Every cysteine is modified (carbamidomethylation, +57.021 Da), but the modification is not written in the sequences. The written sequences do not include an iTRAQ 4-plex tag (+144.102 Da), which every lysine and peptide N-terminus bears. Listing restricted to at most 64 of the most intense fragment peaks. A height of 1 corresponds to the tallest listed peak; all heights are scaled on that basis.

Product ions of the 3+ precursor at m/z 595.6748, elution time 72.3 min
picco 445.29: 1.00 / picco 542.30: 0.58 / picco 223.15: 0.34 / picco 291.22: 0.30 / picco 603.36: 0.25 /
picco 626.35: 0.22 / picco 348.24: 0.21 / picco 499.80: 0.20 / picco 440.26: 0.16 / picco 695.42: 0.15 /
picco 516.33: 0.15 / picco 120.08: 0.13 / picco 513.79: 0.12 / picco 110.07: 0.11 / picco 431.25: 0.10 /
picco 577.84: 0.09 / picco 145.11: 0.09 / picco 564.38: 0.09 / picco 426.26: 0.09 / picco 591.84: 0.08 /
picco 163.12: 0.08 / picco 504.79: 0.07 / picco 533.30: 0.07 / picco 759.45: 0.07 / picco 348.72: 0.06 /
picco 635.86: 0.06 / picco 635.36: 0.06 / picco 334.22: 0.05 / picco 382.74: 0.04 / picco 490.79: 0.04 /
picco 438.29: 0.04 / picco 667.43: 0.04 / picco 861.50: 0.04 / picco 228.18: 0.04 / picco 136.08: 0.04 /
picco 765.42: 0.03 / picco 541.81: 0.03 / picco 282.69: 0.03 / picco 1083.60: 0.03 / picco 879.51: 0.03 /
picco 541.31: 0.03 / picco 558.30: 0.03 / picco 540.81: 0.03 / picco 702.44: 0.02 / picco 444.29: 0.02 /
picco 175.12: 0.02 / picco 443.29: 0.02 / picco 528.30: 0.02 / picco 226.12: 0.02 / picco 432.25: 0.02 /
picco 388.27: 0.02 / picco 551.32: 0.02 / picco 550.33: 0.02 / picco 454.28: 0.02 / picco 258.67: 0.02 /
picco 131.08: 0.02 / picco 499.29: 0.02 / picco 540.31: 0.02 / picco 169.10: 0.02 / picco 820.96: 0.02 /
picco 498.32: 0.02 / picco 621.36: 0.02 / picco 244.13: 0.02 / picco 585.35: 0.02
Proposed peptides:
#1 FKMPSFGVSAPGK (0.99)
Elemental formula: C75[13C]9H133N18[15N]3O19S
Theoretical neutral mass: 1784.0020 Da
Error: +0.3 ppm
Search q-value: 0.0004
Neutral mass: 1784.003 Da
Residues the ladder does not order: F1-K2, P4-S5
Annotated peaks: y1 = 291.22, y2 = 348.24, y3 = 445.29, y3^2 = 223.15, y4 = 516.33, y4^2 = 258.67, y5 = 603.36, y6 = 702.44, y7 = 759.45, b2 = 564.38, b2^2 = 282.69, b3 = 695.42, b5 = 879.51, b5^2 = 440.26, b6^2 = 513.79, b7 = 1083.60, b7^2 = 542.30, b8^2 = 591.84, b9^2 = 635.36, y4-H2O = 498.32, y5-H2O = 585.35, b5-H2O = 861.50, b5-H2O^2 = 431.25, b6-H2O^2 = 504.79, b7-H2O^2 = 533.30, b9-H2O^2 = 626.35, a3 = 667.43, AP internal = 169.10, APG internal = 226.12, GVS internal = 244.13, F immonium = 120.08, cleaved tag = 145.11, b9^2+i = 635.86

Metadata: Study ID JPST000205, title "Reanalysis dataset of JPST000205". The biological source of the sample is Homo sapiens. Experimental condition: strain: HCT116; material: cells; health: colorectal cancer; itraq mix: metastatic clone (116, 117) vs non-metastatic parent clone (114, 115). The peptides come from proteins digested with trypsin. MS instrument: LTQ Orbitrap Velos.